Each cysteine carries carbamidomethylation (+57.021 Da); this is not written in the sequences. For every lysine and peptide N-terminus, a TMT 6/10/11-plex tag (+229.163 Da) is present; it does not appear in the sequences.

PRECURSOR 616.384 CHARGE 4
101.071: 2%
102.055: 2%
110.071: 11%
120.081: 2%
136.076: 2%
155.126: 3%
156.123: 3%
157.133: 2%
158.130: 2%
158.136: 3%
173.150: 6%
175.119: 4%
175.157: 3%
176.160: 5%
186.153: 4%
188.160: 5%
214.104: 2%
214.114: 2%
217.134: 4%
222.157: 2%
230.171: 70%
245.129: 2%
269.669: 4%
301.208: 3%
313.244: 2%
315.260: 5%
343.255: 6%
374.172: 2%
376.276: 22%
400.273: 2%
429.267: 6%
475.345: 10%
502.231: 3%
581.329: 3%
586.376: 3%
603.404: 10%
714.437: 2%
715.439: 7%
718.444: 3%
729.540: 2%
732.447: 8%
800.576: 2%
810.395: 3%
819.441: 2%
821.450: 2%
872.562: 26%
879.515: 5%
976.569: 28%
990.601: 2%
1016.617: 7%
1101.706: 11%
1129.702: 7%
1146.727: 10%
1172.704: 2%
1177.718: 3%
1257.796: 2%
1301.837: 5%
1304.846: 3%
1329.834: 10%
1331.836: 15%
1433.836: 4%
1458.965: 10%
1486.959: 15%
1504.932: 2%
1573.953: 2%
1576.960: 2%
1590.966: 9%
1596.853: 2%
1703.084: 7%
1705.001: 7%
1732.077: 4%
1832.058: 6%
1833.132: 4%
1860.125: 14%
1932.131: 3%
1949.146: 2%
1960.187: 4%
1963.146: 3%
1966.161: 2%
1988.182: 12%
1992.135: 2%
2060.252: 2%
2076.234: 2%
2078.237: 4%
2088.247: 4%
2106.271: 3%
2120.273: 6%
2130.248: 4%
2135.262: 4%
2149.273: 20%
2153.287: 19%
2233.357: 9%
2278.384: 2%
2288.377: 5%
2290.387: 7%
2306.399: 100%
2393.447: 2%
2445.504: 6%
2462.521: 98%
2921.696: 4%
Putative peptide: LGKDSGLKPFEQVK (99%)
PTMs: only the fixed ones
Elemental formula: C102[13C]16H196N22[15N]4O29
Calculated mass: 2461.5080 Da
Backbone bonds with an ion: 11 of 13
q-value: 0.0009
From protein: Long-chain-fatty-acid--CoA ligase 1 (ACSL1, P33121)
Taxon: Homo sapiens
Precursor neutral mass: 2461.507 Da
What each peak is: 376.276 [y1 +K]; 475.345 [y2 +V]; 603.404 [y3 +Q]; 732.447 [y4 +E]; 879.515 [y5 +F]; 976.569 [y6 +P]; 1590.966 [y10]; 2120.273 [y13 +GKD]; 343.255 [b1 +L]; 400.273 [b2 +G]; 872.562 [b4 +KD]; 1016.617 [b6 +SG]; 1129.702 [b7 +L]; 1486.959 [b8 +K]; 1860.125 [b11 +PFE]; 1988.182 [b12 +Q]; 586.376 [y3-NH3]; 714.437 [y4-H2O]; 315.260 [a1]; 729.540 [a3]; 1101.706 [a7]; 1458.965 [a8]; 1960.187 [a12]; 2462.521 [precursor]; 374.172 [int. PFE]; 502.231 [int. PFEQ]; 101.071 [Imm-Q]; 102.055 [Imm-E]; 120.081 [Imm-F]; 230.171 [tag ion]

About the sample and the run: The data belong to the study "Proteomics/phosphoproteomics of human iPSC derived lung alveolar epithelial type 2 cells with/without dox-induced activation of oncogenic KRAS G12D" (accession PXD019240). Species sampled: Homo sapiens. The protease here was trypsin. Measurements were performed with Q Exactive HF-X as the instrument. Multiply charged fragments may be listed at their singly charged m/z, since the data were charge-deconvoluted.